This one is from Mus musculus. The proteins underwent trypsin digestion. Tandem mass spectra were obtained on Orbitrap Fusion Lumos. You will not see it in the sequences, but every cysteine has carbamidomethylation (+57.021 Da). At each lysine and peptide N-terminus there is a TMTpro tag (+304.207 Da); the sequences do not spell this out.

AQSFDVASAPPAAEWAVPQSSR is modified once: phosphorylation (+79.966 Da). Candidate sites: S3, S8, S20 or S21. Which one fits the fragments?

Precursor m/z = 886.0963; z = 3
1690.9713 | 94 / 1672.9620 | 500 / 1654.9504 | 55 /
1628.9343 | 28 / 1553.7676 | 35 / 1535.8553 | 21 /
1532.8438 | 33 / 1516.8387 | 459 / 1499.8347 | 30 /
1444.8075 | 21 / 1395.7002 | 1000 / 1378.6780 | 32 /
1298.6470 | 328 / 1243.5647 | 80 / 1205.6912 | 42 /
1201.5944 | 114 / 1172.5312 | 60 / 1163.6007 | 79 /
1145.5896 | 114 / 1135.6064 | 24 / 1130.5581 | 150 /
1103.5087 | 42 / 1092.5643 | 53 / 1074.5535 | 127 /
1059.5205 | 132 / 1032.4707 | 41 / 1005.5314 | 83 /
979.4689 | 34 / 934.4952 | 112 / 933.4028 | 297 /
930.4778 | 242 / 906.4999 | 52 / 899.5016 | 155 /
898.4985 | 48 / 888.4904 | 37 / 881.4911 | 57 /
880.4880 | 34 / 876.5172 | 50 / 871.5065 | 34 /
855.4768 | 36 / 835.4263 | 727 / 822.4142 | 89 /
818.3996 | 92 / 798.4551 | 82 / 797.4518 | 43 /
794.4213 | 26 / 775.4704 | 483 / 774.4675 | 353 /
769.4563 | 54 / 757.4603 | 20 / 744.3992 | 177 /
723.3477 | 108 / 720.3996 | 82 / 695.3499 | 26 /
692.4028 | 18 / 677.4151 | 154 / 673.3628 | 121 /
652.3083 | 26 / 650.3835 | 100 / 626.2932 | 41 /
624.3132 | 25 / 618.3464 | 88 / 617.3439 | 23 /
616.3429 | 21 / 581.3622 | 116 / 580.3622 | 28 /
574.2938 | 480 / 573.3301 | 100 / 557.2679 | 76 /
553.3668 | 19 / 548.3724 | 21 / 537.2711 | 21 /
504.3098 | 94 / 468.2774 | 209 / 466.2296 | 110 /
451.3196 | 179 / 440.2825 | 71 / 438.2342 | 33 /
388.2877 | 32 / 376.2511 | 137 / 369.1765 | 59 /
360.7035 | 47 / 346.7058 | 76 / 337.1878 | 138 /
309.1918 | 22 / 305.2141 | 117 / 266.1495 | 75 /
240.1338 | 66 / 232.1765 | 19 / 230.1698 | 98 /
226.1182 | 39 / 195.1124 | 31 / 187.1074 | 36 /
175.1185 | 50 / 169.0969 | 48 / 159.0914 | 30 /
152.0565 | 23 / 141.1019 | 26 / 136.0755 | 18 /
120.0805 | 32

Answer: S3 (AQS[+79.9663]FDVASAPPAAEWAVPQSSR). Evidence: b5 at 933.4028, b6 at 1032.4707 and b7 at 1103.5087. Fits S3. Does not fit S8. y5 at 574.2938, y12 at 1298.6470 and y13 at 1395.7002: consistent with S3, not with S20. The assignment to S3 agrees with y5 at 574.2938, y12 at 1298.6470 and y13 at 1395.7002, while the assignment to S21 does not.

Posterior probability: 0.99
Fragment assignments:
ion	m/z
imm(F)	120.0805
int(AP-CO)	141.1019
imm(W)	159.0914
int(AP)	169.0969
y1	175.1185
int(PP)	195.1124
int(PQ)	226.1182
int(PAA)	240.1338
int(APP)	266.1495
whole tag	305.2141
y6^2+	337.1878
int(PAAE)	369.1765
b1	376.2511
int(PPAAE)	466.2296
b2	504.3098
y5-NH3	557.2679
b3-H3PO4	573.3301
y5	574.2938
int(PAAEWA)	626.2932
int(PPAAEW)	652.3083
y6	673.3628
b4-H3PO4	720.3996
y7	744.3992
b5-H3PO4	835.4263
y8	930.4778
b5	933.4028
b6-H3PO4	934.4952
b7-H3PO4	1005.5314
b6	1032.4707
y9	1059.5205
b8-H3PO4	1092.5643
b7	1103.5087
y10	1130.5581
b9-H3PO4	1163.6007
b8-H2O	1172.5312
y11	1201.5944
b9-H2O	1243.5647
y12	1298.6470
y13-NH3	1378.6780
y13	1395.7002
y15	1553.7676